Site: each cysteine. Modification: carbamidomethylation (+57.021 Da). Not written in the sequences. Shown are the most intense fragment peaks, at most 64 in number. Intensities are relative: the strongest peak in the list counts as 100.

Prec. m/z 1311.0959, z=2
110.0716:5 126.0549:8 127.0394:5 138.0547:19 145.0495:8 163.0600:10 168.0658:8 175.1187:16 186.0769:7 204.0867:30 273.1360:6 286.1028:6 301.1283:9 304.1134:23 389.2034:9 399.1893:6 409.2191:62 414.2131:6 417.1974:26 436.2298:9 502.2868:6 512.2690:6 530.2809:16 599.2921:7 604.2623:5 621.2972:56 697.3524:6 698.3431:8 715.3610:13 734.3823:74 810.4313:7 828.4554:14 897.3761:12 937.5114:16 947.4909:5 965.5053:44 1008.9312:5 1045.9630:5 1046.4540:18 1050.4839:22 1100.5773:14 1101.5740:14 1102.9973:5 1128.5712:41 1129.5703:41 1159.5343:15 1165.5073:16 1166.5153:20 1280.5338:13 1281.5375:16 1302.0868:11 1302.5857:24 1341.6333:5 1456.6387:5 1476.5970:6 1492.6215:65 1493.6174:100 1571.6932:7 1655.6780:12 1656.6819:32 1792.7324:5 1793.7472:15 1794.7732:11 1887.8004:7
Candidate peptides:
1. TSDIIGQLHYPDDDDSDIPDYAR: 90%
PTMs: none
Precursor error: +7.9 ppm
Share of listed intensity explained: 76%
Backbone bonds with an ion: 13 of 22
Precursor neutral mass: 2620.177 Da
Ion assignments: {"110.0716": "imm H", "175.1187": "y(1)+", "273.1360": "internal HY-CO", "286.1028": "b(3)-H2O+", "301.1283": "internal HY", "304.1134": "b(3)+", "389.2034": "a(4)+", "399.1893": "b(4)-H2O+", "409.2191": "y(3)+", "414.2131": "internal LHY", "417.1974": "b(4)+", "436.2298": "internal GQLH", "502.2868": "a(5)+", "512.2690": "b(5)-H2O+", "530.2809": "b(5)+", "604.2623": "y(5)-NH3+", "621.2972": "y(5)+", "697.3524": "b(7)-H2O+", "698.3431": "b(7)-NH3+", "715.3610": "b(7)+", "734.3823": "y(6)+", "810.4313": "b(8)-H2O+", "828.4554": "b(8)+", "897.3761": "y(15)++", "937.5114": "a(9)+", "947.4909": "b(9)-H2O+", "965.5053": "b(9)+", "1008.9312": "y(17)-H2O++", "1046.4540": "y(18)++", "1100.5773": "a(10)+", "1101.5740": "a(10)+ iso1", "1102.9973": "y(19)++", "1128.5712": "b(10)+", "1129.5703": "b(10)+ iso1", "1159.5343": "y(20)++", "1166.5153": "y(10)+", "1281.5375": "y(11)+", "1302.0868": "precursor-H2O++", "1302.5857": "precursor-NH3++", "1476.5970": "y(13)-NH3+", "1493.6174": "y(13)+", "1656.6819": "y(14)+", "1793.7472": "y(15)+", "1887.8004": "b(17)+"}

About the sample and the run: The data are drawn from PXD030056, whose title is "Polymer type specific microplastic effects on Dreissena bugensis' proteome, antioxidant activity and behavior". The sample material stems from Dreissena rostriformis bugensis. Sample conditions: material: digestive gland. Enzymatic digestion was performed using trypsin. Measurements were performed with Q Exactive HF-X as the instrument.